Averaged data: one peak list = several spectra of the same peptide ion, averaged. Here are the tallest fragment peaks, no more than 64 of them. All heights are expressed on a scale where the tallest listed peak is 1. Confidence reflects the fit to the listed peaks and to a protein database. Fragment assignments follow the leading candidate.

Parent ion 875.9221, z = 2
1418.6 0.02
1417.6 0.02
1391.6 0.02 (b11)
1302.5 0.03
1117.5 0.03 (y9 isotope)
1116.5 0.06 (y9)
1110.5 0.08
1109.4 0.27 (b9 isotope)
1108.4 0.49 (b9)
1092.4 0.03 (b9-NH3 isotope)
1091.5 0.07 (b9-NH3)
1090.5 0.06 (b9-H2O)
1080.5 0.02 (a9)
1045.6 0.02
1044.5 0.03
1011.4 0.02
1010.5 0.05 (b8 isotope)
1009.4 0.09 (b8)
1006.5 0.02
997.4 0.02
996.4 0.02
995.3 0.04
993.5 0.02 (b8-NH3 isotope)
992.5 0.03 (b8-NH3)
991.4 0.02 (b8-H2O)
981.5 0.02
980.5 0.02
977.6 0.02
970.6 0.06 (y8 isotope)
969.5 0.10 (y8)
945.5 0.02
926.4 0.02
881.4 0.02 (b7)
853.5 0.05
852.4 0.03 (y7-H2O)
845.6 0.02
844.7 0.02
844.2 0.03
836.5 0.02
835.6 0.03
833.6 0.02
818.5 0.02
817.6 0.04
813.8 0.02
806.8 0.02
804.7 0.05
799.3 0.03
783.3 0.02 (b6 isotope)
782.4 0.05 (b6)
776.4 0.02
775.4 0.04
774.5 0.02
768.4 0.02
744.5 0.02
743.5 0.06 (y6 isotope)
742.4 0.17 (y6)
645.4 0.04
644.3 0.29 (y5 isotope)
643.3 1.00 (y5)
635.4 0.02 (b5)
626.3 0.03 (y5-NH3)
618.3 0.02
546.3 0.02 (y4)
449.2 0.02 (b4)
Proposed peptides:
1) GYIDWM[+15.9949]VQVPWNAR (secure, 99%)
Chemical formula: C81H115N21O21S
Bonds covered: 8 of 13
Residues whose order the peaks leave open: G1-D4, N12-R14

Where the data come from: The sample under study is from Escherichia coli. Frag. method: CID. Fragment m/z values are accurate only to about 0.5.